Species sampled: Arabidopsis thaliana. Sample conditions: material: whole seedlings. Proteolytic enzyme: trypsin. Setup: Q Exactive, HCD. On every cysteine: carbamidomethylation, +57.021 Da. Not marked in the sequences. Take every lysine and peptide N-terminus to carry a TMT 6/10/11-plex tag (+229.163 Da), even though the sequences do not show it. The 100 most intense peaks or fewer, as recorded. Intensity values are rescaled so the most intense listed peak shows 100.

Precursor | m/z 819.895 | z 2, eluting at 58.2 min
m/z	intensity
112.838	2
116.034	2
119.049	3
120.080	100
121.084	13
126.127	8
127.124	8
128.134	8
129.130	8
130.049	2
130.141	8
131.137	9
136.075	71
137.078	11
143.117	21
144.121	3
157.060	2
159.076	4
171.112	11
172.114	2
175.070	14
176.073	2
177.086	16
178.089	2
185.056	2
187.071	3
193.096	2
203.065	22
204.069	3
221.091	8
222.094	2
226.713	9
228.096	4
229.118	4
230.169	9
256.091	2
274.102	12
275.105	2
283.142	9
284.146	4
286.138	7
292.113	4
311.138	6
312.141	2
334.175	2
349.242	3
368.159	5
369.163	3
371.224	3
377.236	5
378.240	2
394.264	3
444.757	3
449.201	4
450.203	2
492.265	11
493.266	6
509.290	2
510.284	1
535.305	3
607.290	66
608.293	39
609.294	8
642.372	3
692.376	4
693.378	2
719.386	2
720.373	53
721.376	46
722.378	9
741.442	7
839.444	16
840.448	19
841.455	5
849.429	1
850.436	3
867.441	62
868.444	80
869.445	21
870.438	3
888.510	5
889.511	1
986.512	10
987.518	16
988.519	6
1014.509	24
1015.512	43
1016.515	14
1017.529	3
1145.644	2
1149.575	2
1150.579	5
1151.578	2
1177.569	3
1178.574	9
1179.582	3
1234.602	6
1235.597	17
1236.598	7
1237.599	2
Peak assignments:
mz,ion
177.09,y2
292.11,y3
377.24,b1
492.27,b2
607.29,b3
720.37,b4
867.44,b5
1014.51,b6
1177.57,b7
1234.60,b8
159.08,y2-H2O
274.10,y3-H2O
849.43,b5-H2O
349.24,a1
692.38,a4
839.44,a5
986.51,a6
1149.58,a7
143.12,GI-CO internal
171.11,GI internal
175.07,DS-CO internal
185.06,DS-H2O internal
193.10,YG-CO internal
203.07,DS internal
221.09,YG internal
229.12,DL internal
283.14,FY-CO internal
286.14,GID internal
311.14,FY internal
334.18,YGI internal
368.16,FYG internal
449.20,YGID internal
120.08,Imm-F
136.08,Imm-Y
230.17,tag ion
126.13,reporter ion
127.12,reporter ion
128.13,reporter ion
129.13,reporter ion
130.14,reporter ion
131.14,reporter ion
121.08,Imm-F M+1
137.08,Imm-Y M+1
144.12,GI-CO internal M+1
172.11,GI internal M+1
176.07,DS-CO internal M+1
178.09,y2 M+1
204.07,DS internal M+1
222.09,YG internal M+1
275.11,y3-H2O M+1
284.15,FY-CO internal M+1
312.14,FY internal M+1
369.16,FYG internal M+1
378.24,b1 M+1
450.20,YGID internal M+1
493.27,b2 M+1
608.29,b3 M+1
609.29,b3 M+2
693.38,a4 M+1
721.38,b4 M+1
722.38,b4 M+2
Best candidate: FDDLFFYGIDSA (99%)
Monoisotopic mass: 1637.7816 Da | Intensity explained: 72% | Bonds covered: 10 of 11 | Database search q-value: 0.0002 | Measured neutral mass: 1637.775 Da